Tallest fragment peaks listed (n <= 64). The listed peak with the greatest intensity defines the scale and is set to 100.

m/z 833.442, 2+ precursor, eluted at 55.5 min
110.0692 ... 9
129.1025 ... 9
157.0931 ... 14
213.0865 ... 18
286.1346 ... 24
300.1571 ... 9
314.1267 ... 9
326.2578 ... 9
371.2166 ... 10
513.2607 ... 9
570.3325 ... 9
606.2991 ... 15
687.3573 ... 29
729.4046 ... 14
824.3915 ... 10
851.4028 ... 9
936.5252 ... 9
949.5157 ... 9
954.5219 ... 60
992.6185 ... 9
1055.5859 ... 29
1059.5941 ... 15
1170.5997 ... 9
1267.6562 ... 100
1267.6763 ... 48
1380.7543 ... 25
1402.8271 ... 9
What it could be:
* GVELPDTPQGLIAEAR: 90%
Modifications: none
Explained intensity: 56%
Bonds covered: 6 of 15
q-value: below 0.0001
Protein match: Endoglin (Eng, Q63961)
Residues: 289-304
Observed mass: 1664.869 Da
Interpreted peaks:
110.0692 ... 9 (n/a)
129.1025 ... 9 (a2)
157.0931 ... 14 (b2)
213.0865 ... 18 (PD internal)
286.1346 ... 24 (b3)
300.1571 ... 9 (n/a)
314.1267 ... 9 (n/a)
326.2578 ... 9 (n/a)
371.2166 ... 10 (n/a)
513.2607 ... 9 (n/a)
570.3325 ... 9 (n/a)
606.2991 ... 15 (n/a)
687.3573 ... 29 (n/a)
729.4046 ... 14 (n/a)
824.3915 ... 10 (n/a)
851.4028 ... 9 (n/a)
936.5252 ... 9 (y9-H2O)
949.5157 ... 9 (n/a)
954.5219 ... 60 (y9)
992.6185 ... 9 (n/a)
1055.5859 ... 29 (y10)
1059.5941 ... 15 (n/a)
1170.5997 ... 9 (y11)
1267.6562 ... 100 (y12)
1267.6763 ... 48 (n/a)
1380.7543 ... 25 (y13)
1402.8271 ... 9 (n/a)

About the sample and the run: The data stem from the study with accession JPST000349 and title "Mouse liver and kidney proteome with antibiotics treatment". Derived from Mus musculus. The study asks how dysbiosis (altered gut flora, for example after antibiotic treatment) changes protein levels in mouse liver and kidney, focusing on drug-metabolizing enzymes and transporters relevant to pharmacokinetics. Sample conditions: material: kidney. enzyme=trypsin. The spectra were recorded on TripleTOF 5600.